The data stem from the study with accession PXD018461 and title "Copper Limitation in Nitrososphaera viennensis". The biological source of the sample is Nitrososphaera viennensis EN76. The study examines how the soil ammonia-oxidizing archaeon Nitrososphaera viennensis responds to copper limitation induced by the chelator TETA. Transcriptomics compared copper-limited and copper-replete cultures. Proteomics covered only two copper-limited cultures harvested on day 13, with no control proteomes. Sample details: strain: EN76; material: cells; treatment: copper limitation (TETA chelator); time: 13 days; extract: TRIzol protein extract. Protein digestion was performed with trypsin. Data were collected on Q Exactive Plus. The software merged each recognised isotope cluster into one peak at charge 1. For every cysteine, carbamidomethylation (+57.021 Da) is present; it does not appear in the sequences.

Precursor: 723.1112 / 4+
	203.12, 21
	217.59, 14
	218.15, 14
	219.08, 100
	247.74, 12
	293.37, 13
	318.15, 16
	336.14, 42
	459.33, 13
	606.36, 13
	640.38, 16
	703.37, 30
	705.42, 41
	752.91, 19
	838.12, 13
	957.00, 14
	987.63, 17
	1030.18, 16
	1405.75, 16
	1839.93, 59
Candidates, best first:
* SMVSSGTGMLVGFMVGDMDATVKELKAK (prob. 90%)
PTMs: none | Elemental formula: C123H209N31O40S4 | Share of listed intensity explained: 65% | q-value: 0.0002 | From protein: Putative glyoxalase/bleomycin resistance protein/dioxygenase (NVIE_003830, A0A060HGV2) | Residues: 85-112 | Taxon: Nitrososphaera viennensis
Fragment assignments:
| m/z | ion |
|---|---|
| 218.15 | y(2) |
| 219.08 | b(2) |
| 318.15 | b(3) |
| 336.14 | internal GFM |
| 459.33 | y(4) |
| 703.37 | y(13)++ |
| 752.91 | y(14)++ |
| 987.63 | y(9) |
| 1405.75 | y(13) |
| 1839.93 | y(17) |